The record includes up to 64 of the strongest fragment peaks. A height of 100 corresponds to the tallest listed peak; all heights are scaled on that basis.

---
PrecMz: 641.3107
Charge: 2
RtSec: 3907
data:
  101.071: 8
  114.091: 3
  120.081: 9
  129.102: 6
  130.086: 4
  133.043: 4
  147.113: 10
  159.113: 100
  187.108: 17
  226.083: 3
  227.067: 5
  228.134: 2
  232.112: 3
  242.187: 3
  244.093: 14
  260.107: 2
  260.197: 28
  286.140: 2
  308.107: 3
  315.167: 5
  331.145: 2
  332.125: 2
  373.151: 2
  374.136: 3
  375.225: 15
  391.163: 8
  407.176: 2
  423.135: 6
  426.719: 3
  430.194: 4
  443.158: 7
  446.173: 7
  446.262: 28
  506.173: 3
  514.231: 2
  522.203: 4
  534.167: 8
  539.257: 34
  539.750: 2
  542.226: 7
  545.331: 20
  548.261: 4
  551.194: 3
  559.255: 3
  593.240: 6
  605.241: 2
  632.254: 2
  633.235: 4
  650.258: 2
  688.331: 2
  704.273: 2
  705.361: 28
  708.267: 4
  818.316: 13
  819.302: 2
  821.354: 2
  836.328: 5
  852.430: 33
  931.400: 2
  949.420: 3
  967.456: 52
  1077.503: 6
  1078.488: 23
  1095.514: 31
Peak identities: 147.113 y1; 260.197 y2; 375.225 y3; 446.262 y4; 545.331 y5; 705.361 y6; 852.430 y7; 426.719 y7^2; 967.456 y8; 1095.514 y9; 548.261 y9^2; 187.108 b2; 315.167 b3; 430.194 b4; 129.102 y1-H2O; 130.086 y1-NH3; 242.187 y2-H2O; 688.331 y6-NH3; 1077.503 y9-H2O; 1078.488 y9-NH3; 539.257 y9-H2O^2; 539.750 y9-NH3^2; 559.255 b5-H2O; 159.113 a2; 228.134 int(VQ); 232.112 int(C(+57.02)V-CO); 244.093 int(QD); 260.107 int(C(+57.02)V); 286.140 int(VAD); 308.107 int(FC(+57.02)); 331.145 int(C(+57.02)VA); 391.163 int(QDF); 407.176 int(FC(+57.02)V); 423.135 int(DFC(+57.02)); 446.173 int(C(+57.02)VAD); 522.203 int(DFC(+57.02)V); 551.194 int(QDFC(+57.02)); 101.071 immonium Q; 120.081 immonium F; 133.043 immonium C(cam)
ID: SVQDFC(+57.02)VADLK (confidence 99%)
Chemical formula: C55H88N14O19S
Explained intensity: 85%
Bonds covered: 9 of 10
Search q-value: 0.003
Protein match: Germin-like protein (KIW84_045737, A0A9D4XNZ2)
Order not shown by the fragments: S1-V2

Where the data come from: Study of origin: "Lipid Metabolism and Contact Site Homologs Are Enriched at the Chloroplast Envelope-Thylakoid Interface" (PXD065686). Sample origin: Lathyrus oleraceus. Sample conditions: material: chloroplast membrane fraction; extract: sucrose gradient membrane fraction, in-gel tryptic digest. Proteins were subjected to digestion with trypsin. The instrument was Orbitrap Eclipse.